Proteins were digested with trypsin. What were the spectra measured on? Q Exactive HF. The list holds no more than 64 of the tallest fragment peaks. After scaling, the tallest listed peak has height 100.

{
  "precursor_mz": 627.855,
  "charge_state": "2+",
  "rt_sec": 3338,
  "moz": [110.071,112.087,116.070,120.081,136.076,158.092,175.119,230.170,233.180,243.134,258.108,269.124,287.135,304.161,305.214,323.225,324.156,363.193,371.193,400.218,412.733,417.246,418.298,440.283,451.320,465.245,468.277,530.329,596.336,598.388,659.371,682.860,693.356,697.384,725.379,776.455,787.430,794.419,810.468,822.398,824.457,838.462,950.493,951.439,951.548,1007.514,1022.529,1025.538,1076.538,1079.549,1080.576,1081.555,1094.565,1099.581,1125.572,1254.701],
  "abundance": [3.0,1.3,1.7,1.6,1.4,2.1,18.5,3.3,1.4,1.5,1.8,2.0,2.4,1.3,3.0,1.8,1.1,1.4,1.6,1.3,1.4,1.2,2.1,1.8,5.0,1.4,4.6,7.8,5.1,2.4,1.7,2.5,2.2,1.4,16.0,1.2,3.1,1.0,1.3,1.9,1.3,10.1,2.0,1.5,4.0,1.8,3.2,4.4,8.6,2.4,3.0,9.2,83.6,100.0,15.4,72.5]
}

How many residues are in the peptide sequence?
Peptide length = 7 residues.

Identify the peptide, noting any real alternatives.
[TMTpro]-YQELLER, probability 99%

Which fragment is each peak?
Imm-R-NH3 112.087; Imm-Y 136.076; y1-NH3 158.092; y1 175.119; y2-NH3 287.135; y2 304.161; cleaved tag 305.214; y3-NH3 400.218; y3 417.246; a1 440.283; b1 468.277; y4 530.329; b2 596.336; y5 659.371; a3 697.384; b3 725.379; y6 787.430; a4 810.468; b4 838.462; b5 951.548; p 1254.701

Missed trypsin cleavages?
Zero missed sites.